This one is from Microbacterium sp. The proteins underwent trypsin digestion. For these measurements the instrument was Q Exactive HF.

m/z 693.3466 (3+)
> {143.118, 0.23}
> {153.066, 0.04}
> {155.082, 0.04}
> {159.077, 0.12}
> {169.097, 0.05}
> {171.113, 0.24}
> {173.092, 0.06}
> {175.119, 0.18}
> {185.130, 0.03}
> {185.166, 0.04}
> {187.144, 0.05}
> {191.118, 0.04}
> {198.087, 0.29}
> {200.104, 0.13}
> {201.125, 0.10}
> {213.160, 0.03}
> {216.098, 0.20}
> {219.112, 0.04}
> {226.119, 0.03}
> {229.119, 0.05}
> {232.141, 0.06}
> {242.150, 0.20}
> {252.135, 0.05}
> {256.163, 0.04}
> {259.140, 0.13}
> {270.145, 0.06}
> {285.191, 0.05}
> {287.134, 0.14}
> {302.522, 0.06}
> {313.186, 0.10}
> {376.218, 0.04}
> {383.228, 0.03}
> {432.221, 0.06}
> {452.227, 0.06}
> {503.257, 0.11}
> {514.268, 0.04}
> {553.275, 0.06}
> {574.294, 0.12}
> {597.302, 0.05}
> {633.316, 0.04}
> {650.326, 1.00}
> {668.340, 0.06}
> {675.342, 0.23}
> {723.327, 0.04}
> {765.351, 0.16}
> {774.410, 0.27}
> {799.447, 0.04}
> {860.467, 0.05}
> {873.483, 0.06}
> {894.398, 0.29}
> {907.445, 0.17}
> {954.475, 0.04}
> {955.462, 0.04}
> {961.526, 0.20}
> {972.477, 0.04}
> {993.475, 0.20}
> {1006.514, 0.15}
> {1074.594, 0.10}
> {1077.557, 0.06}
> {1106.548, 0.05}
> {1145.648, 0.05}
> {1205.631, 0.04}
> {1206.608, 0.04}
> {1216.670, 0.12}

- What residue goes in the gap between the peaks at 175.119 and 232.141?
  Spacing 57.022 -> glycine (G), residue mass 57.021.

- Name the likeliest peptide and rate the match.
  ASGAPATLMTALVEDPTGYGR (99%)

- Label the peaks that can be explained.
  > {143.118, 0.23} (?)
> {153.066, 0.04} (?)
> {155.082, 0.04} (int. AT-H2O)
> {159.077, 0.12} (b2)
> {169.097, 0.05} (int. AP)
> {171.113, 0.24} (?)
> {173.092, 0.06} (int. AT)
> {175.119, 0.18} (y1)
> {185.130, 0.03} (int. AL)
> {185.166, 0.04} (int. LV-CO)
> {187.144, 0.05} (?)
> {191.118, 0.04} (?)
> {198.087, 0.29} (b3-H2O)
> {200.104, 0.13} (?)
> {201.125, 0.10} (int. VE-CO)
> {213.160, 0.03} (int. LV)
> {216.098, 0.20} (b3)
> {219.112, 0.04} (?)
> {226.119, 0.03} (int. GAP)
> {229.119, 0.05} (int. VE)
> {232.141, 0.06} (y2)
> {242.150, 0.20} (?)
> {252.135, 0.05} (int. PAT-H2O)
> {256.163, 0.04} (?)
> {259.140, 0.13} (a4)
> {270.145, 0.06} (int. PAT)
> {285.191, 0.05} (?)
> {287.134, 0.14} (b4)
> {302.522, 0.06} (?)
> {313.186, 0.10} (?)
> {376.218, 0.04} (?)
> {383.228, 0.03} (int. PATL)
> {432.221, 0.06} (?)
> {452.227, 0.06} (y4)
> {503.257, 0.11} (?)
> {514.268, 0.04} (int. PATLM)
> {553.275, 0.06} (y5)
> {574.294, 0.12} (?)
> {597.302, 0.05} (?)
> {633.316, 0.04} (?)
> {650.326, 1.00} (y6)
> {668.340, 0.06} (?)
> {675.342, 0.23} (?)
> {723.327, 0.04} (?)
> {765.351, 0.16} (y7)
> {774.410, 0.27} (?)
> {799.447, 0.04} (?)
> {860.467, 0.05} (?)
> {873.483, 0.06} (?)
> {894.398, 0.29} (y8)
> {907.445, 0.17} (?)
> {954.475, 0.04} (b11-H2O)
> {955.462, 0.04} (?)
> {961.526, 0.20} (?)
> {972.477, 0.04} (b11)
> {993.475, 0.20} (y9)
> {1006.514, 0.15} (?)
> {1074.594, 0.10} (?)
> {1077.557, 0.06} (?)
> {1106.548, 0.05} (y10)
> {1145.648, 0.05} (?)
> {1205.631, 0.04} (?)
> {1206.608, 0.04} (?)
> {1216.670, 0.12} (?)
Probably mixed in: DAWGHGVLAVAQVVTAAGAER, charge 3, m/z 693.36; its peaks: y4 432.221, y5 503.257, y6 574.294, y7 675.342, b7 723.327, y8 774.410, y9 873.483, b9 907.445, b10 1006.514